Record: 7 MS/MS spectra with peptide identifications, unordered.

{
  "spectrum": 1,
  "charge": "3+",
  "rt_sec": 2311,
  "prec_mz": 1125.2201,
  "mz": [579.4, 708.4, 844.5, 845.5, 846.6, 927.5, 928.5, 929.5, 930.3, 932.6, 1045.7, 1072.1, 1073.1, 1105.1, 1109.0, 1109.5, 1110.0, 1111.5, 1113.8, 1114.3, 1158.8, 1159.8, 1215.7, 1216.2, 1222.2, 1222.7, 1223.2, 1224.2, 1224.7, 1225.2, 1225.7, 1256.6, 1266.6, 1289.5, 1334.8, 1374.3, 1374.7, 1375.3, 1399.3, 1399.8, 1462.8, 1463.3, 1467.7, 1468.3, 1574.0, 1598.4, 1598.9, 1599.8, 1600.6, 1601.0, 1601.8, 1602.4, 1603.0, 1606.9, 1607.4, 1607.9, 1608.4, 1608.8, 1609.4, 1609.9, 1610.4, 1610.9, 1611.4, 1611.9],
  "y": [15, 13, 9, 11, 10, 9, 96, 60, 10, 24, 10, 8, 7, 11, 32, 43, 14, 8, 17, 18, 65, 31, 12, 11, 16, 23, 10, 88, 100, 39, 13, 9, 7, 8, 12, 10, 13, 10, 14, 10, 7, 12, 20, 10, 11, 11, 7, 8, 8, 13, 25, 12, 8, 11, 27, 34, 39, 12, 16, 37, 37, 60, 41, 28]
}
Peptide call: [TMTpro]-HGENANGESGQSTNREQDLLSHEQK[TMTpro], probable
Monoisotopic mass: 3372.6540 Da | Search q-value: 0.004
What each peak is: 579.4 = y2+, 708.4 = y3+, 845.5 = y4+, 932.6 = y5+, 1045.7 = y6+, 1158.8 = y7+, 1224.2 = y19++, 927.5 = b6+, 1113.8 = b8+, 844.5 = b14++, 1159.8 = y7+ isotope

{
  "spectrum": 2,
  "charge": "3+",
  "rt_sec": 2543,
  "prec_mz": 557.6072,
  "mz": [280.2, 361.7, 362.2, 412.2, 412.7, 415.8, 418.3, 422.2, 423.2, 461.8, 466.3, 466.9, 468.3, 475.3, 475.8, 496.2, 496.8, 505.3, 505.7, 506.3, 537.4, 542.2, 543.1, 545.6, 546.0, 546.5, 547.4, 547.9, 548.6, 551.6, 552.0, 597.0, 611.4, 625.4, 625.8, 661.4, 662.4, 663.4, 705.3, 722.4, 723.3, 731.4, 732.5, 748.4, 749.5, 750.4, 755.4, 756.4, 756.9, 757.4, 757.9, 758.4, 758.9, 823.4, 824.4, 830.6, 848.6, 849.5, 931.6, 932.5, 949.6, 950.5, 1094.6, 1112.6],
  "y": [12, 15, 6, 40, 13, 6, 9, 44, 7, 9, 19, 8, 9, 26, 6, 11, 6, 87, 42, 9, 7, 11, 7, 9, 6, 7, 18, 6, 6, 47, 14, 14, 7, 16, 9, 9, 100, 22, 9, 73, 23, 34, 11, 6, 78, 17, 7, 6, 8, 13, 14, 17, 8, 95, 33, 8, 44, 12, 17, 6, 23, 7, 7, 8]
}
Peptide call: [TMTpro]-LEDSVTYHC[Carbamidomethyl]SR, secure
Monoisotopic mass: 1669.8055 Da | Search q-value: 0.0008
What each peak is: 422.2 = y3+, 280.2 = y4++, 722.4 = y5+, 361.7 = y5++, 823.4 = y6+, 412.2 = y6++, 461.8 = y7++, 505.3 = y8++, 418.3 = b1+, 547.4 = b2+, 662.4 = b3+, 749.5 = b4+, 848.6 = b5+, 949.6 = b6+, 475.3 = b6++, 1112.6 = b7+, 625.4 = b8++, 542.2 = y4-NH3+, 496.2 = y8-H2O++, 731.4 = b4-H2O+, 830.6 = b5-H2O+, 415.8 = b5-H2O++, 931.6 = b6-H2O+, 466.3 = b6-H2O++, 1094.6 = b7-H2O+, 547.9 = b7-H2O++, 705.3 = b9++ or y5-NH3+, 551.6 = p-H2O+++, 423.2 = y3+ isotope, 663.4 = b3+ isotope, 723.3 = y5+ isotope, 732.5 = b4-H2O+ isotope, 750.4 = b4+ isotope, 824.4 = y6+ isotope, 849.5 = b5+ isotope, 932.5 = b6-H2O+ isotope, 950.5 = b6+ isotope

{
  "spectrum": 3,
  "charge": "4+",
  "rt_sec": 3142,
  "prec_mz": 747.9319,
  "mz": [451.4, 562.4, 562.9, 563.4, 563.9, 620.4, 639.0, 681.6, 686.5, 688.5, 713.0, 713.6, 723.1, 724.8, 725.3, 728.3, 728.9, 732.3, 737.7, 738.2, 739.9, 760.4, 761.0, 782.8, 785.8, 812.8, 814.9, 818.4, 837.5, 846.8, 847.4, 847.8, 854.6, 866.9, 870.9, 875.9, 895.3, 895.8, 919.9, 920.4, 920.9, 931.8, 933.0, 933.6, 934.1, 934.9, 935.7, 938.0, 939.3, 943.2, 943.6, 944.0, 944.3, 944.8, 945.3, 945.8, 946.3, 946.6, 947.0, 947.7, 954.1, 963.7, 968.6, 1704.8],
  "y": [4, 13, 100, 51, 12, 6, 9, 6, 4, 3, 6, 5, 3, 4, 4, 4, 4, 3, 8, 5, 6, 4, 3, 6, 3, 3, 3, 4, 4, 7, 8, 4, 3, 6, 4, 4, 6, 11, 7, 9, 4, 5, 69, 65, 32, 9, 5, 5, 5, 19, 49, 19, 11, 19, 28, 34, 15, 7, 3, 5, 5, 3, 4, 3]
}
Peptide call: [TMTpro]-FHVEEEGK[TMTpro]GQDPSGK[TMTpro]K[TMTpro], secure
Monoisotopic mass: 2987.6823 Da | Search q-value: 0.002 | Organism: Macaca mulatta
What each peak is: 451.4 = y1+, 562.9 = y5++, 713.0 = y8++, 639.0 = y10+++, 688.5 = b3+, 782.8 = b8++, 933.0 = b11++, 920.4 = y9-H2O++ or y9-NH3++

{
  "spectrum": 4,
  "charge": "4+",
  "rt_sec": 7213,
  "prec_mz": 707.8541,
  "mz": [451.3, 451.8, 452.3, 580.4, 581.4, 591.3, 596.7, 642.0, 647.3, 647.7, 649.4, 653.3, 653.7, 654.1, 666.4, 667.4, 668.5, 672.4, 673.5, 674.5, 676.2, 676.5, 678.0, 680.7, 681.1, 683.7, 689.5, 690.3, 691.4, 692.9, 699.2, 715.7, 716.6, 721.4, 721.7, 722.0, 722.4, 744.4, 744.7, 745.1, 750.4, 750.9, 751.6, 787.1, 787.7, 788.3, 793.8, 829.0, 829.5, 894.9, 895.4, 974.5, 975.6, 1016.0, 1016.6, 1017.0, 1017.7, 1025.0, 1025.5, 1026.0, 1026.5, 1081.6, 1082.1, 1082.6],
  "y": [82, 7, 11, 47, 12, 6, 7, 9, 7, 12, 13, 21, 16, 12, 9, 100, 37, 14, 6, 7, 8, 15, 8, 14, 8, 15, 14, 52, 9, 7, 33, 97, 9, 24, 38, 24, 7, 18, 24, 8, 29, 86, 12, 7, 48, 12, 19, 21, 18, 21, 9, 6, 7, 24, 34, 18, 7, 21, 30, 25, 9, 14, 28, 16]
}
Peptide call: [TMTpro]-AFNAETFTFHADMC[Carbamidomethyl]TLSEK[TMTpro], probable
Monoisotopic mass: 2827.3806 Da | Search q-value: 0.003
What each peak is: 451.3 = y1+, 580.4 = y2+, 667.4 = y3+, 829.0 = b12++, 974.5 = b14++, 1025.0 = b15++, 1081.6 = b16++, 649.4 = y3-H2O+, 690.3 = b4-H2O+, 581.4 = y2+ isotope, 668.5 = y3+ isotope, 691.4 = b4-H2O+ isotope

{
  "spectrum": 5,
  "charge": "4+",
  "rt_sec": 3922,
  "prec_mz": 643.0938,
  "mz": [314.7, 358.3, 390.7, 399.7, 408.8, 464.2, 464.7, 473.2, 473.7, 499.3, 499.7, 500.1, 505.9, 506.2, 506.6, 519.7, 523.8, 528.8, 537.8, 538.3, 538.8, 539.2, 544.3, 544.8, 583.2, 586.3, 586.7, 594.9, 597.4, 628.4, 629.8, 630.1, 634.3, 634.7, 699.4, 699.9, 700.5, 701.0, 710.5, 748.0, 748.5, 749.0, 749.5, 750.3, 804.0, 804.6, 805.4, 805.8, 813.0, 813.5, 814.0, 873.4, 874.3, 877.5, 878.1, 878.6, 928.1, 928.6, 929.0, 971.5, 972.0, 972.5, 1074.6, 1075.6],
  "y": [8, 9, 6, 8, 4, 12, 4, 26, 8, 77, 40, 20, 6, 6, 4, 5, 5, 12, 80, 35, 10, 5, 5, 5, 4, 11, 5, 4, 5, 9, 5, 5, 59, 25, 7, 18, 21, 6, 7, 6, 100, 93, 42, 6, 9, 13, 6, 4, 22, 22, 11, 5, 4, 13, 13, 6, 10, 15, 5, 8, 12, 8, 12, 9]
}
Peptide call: [TMTpro]-GHESTEEPPLFSSYK[TMTpro]PR, secure
Monoisotopic mass: 2568.3469 Da | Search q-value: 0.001
What each peak is: 699.9 = y9++, 748.5 = y10++, 499.7 = y10+++, 813.0 = y11++, 877.5 = y12++, 928.1 = y13++, 971.5 = y14++, 499.3 = b2+, 628.4 = b3+, 358.3 = b4++, 408.8 = b5++, 473.2 = b6++, 1074.6 = b7+, 537.8 = b7++, 586.3 = b8++, 634.7 = b9++, 804.0 = y11-H2O++, 1075.6 = b7+ isotope

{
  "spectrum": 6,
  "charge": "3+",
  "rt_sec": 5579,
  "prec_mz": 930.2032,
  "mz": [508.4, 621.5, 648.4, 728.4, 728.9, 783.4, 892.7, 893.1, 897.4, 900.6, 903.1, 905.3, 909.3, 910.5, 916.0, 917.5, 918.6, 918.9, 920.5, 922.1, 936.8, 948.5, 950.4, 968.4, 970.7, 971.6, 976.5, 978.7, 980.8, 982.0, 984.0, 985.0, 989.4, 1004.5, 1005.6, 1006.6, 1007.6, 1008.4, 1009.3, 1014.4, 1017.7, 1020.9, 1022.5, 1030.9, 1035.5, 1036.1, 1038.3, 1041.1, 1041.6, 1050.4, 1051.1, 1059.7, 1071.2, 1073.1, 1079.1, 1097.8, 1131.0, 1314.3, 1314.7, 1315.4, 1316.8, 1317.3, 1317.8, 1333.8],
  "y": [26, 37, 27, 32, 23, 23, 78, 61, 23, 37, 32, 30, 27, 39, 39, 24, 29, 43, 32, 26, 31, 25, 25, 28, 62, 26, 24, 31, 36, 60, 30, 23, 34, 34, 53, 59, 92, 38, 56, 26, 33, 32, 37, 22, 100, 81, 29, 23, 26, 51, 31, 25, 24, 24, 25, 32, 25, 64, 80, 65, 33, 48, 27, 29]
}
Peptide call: [TMTpro]-PFVELDTNLPANRVPAGLEK[TMTpro], probable
Monoisotopic mass: 2787.5780 Da | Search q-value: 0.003
What each peak is: 918.6 = y6+, 1017.7 = y7+, 728.4 = y11++, 892.7 = y14++, 950.4 = y15++, 1006.6 = y16++, 1071.2 = y17++, 648.4 = b3+, 1005.6 = b6+, 1333.8 = b9+

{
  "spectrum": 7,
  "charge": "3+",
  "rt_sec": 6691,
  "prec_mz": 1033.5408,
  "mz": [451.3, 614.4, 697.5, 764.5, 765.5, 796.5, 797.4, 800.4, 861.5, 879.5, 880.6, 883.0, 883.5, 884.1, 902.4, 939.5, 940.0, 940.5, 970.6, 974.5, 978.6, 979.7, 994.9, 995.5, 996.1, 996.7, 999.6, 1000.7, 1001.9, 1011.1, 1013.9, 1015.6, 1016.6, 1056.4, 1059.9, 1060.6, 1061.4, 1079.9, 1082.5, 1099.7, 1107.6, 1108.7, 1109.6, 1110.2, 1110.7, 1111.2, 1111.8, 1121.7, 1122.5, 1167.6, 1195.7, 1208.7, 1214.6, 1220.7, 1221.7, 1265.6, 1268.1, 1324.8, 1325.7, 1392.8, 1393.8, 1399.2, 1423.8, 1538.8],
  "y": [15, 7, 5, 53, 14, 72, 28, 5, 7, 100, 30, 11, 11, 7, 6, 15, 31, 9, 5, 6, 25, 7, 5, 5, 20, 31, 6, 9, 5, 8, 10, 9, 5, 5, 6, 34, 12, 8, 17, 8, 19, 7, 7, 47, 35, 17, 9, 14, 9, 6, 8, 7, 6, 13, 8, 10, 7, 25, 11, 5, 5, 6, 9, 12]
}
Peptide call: [TMTpro]-DNYVPEVSALDQEIIEVDPDTK[TMTpro] selected as M+1, probable; else [TMTpro]-DDYVPEVSALDQEIIEVDPDTK[TMTpro], outside chance
Monoisotopic mass: 3096.6000 Da
What each peak is (best match): 451.3 = y1+, 764.5 = y4+, 879.5 = y5+, 978.6 = y6+, 1107.6 = y7+, 1220.7 = y8+, 697.5 = b3+, 1121.7 = b7+, 1208.7 = b8+, 1392.8 = b10+, 883.0 = b13++, 939.5 = b14++, 996.1 = b15++, 1060.6 = b16++, 1110.2 = b17++, 1167.6 = b18++, 861.5 = y5-H2O+, 765.5 = y4+ isotope, 880.6 = y5+ isotope, 979.7 = y6+ isotope, 1108.7 = y7+ isotope, 1122.5 = b7+ isotope, 1221.7 = y8+ isotope, 1393.8 = b10+ isotope

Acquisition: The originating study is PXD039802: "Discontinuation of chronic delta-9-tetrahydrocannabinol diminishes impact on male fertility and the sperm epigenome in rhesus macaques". Biological source: Macaca mulatta. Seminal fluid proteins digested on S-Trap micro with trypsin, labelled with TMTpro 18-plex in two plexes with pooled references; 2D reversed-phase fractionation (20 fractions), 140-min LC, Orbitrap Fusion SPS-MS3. The proteins had been digested by trypsin. Spectra were acquired on Orbitrap Fusion. Fragment masses are of low resolution, good to about 0.5 m/z.